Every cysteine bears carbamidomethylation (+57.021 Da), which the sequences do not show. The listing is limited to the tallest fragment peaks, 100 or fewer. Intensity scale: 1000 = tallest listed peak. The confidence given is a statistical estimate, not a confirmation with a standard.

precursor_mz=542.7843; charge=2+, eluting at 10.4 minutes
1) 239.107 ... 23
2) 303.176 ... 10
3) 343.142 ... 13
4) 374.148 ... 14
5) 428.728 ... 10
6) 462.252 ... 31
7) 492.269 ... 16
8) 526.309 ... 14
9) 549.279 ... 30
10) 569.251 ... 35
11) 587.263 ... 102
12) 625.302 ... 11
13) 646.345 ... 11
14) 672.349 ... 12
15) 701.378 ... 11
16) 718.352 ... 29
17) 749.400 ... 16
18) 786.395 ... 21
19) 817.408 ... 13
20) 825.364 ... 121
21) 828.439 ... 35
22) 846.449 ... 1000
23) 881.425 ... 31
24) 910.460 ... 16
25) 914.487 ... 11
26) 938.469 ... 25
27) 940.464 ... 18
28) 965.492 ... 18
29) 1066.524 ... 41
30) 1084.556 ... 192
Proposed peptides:
1) THPSLSSDLK: 99%
Mods: none
Calculated monoisotopic mass: 1083.5560 Da
Error: -1.8 ppm
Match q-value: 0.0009
Order not shown by the fragments: S4-L5, S7-D8
Fragment annotation: 846.449: y8; 1084.556: precursor; 825.364: b8; 587.263: internal-PSLSSD; 828.439: y8-H2O; 462.252: y4; 549.279: y5; 938.469: b9; 965.492: y9-H2O; 749.400: y7; 910.460: a9; 492.269: y9(2+)

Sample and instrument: The sample was taken from Periconia digitata. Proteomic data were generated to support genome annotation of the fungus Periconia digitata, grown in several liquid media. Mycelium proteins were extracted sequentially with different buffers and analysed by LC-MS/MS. Sample details: strain: Y3 (CNCM I-4278); material: mycelium. Protease for the digest: trypsin. Source instrument: timsTOF Pro.